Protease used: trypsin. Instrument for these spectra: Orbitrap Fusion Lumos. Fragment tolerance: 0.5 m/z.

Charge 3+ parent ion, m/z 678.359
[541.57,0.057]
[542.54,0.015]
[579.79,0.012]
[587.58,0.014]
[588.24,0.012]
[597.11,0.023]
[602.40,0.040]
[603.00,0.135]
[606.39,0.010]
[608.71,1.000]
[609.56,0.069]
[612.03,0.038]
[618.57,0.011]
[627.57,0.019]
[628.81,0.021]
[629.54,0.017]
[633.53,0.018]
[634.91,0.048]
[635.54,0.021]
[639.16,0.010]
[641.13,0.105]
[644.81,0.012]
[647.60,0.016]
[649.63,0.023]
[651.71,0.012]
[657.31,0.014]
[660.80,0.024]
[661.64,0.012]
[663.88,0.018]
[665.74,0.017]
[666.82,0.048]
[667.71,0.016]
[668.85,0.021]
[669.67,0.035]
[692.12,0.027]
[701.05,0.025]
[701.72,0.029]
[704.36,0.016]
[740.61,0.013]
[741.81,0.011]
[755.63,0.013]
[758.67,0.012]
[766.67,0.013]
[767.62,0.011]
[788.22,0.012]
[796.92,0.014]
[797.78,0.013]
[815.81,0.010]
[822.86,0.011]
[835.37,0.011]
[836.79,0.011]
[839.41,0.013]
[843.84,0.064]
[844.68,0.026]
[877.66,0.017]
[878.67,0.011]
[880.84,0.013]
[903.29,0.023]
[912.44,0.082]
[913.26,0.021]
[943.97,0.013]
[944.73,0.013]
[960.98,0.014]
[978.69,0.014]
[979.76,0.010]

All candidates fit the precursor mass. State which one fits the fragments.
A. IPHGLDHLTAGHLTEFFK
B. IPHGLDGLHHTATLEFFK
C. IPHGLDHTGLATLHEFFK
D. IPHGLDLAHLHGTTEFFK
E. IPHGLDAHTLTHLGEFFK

Selected: E, IPHGLDAHTLTHLGEFFK. Matched b and y ion counts: 9 for A, 8 for B, 9 for C, 11 for D and 16 for E.

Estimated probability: 99%
Marked peaks: 597.11 = y10++, 608.71 = y16+++, 641.13 = y17+++, 701.05 = y12++, 912.44 = y16++